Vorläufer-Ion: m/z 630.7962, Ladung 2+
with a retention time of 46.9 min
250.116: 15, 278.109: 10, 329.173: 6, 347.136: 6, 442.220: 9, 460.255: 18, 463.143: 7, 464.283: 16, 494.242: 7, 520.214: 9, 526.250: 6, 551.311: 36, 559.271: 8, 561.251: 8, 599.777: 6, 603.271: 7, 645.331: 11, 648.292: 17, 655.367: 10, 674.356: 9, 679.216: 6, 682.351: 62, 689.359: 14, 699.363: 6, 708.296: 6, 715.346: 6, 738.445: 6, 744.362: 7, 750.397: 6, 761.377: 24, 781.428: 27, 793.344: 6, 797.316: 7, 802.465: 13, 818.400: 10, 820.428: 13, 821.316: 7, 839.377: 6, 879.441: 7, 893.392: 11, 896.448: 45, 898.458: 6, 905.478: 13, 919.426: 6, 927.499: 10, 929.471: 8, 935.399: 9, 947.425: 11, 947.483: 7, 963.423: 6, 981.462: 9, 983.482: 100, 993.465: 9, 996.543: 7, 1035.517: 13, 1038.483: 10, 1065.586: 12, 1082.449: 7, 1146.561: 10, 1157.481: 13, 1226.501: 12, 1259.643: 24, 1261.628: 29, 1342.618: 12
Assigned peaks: 983.482 y9, 682.351 y6, 896.448 y8, 551.311 y5, 781.428 y7, 460.255 internal MSKL, 464.283 y4, 250.116 a2, 1146.561 y10, 278.109 b2, 1038.483 b9, 463.143 b4-NH3, 879.441 y8-NH3, 797.316 b7, 347.136 b3-H2O
Putative peptide: NYSDVMSKLGF
Confidence: confident, 99%
Mods: none
Chemical formula: C56H85N13O18S
Share of listed intensity explained: 44%
Backbone bonds with an ion: 8 of 10
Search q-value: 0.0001
Protein: DNA polymerase zeta catalytic subunit (REV3L, O60673)
Location: 1102-1112
Species: Homo sapiens
Neutral mass: 1259.578 Da
Residues whose order the peaks leave open: K8-L9, G10-F11

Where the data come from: The sample originates from Homo sapiens. Conditions of this sample: material: pleural effusion cells; clinical group: epithelioid malignant pleural mesothelioma; extract: HLA class I peptides (W6/32 immunoprecipitation). A protease was not used on the sample before the peptides were measured. Instrument for these spectra: Bruker Daltonics timsTOF series.